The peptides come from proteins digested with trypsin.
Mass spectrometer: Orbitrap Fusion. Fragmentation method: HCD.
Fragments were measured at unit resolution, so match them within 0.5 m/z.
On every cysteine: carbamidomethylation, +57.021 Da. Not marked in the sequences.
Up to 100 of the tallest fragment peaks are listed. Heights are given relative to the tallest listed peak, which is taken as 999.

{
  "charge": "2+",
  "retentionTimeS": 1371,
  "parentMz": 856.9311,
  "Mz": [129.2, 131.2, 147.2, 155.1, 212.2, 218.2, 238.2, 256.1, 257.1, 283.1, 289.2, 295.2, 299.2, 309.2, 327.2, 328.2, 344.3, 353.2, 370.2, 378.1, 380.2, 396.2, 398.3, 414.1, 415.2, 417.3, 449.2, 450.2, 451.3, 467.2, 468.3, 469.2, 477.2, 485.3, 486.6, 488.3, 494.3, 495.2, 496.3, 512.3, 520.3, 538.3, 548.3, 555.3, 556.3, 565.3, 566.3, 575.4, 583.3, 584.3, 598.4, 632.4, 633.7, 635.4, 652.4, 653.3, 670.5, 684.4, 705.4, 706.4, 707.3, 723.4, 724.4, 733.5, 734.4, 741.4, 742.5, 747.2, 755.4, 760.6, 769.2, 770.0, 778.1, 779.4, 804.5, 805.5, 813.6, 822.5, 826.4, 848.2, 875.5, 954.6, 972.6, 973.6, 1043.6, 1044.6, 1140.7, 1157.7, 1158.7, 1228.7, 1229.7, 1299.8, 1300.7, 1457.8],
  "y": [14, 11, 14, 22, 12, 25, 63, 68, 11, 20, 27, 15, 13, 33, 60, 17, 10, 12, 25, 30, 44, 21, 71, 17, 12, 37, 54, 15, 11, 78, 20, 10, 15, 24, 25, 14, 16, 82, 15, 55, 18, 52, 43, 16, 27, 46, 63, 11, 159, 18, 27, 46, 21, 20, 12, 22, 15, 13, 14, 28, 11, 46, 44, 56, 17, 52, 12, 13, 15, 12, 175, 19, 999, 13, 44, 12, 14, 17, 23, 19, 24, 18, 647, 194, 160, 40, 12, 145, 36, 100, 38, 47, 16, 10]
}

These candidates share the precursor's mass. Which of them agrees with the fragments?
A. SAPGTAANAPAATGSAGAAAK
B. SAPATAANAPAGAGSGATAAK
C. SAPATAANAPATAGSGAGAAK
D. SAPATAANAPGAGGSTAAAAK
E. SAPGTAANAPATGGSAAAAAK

Final answer: A, SAPGTAANAPAATGSAGAAAK. How many b and y ions does each candidate match? 25 for A, 11 for B, 11 for C, 12 for D and 20 for E.

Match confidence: 99%
Labelled peaks: y19++ 778.1, y12 972.6, y12 isotope 973.6, y19-H2O++ 769.2, y13 1043.6, y14 1157.7, y15 1228.7, b6-H2O 467.2, b3 256.1, b3-H2O 238.2, y9 733.5, b7-H2O 538.3, b9 741.4, y16 1299.8, b9-H2O 723.4, y8 632.4, y10 804.5, y13 isotope 1044.6, y15 isotope 1229.7, y5 417.3, y14 isotope 1158.7, b7 556.3, y3 289.2, y2 218.2, y11 875.5, b6 485.3, b8-NH3 653.3, b5-H2O 396.2, y9 isotope 734.4, y16 isotope 1300.7, y10 isotope 805.5, b9 isotope 742.5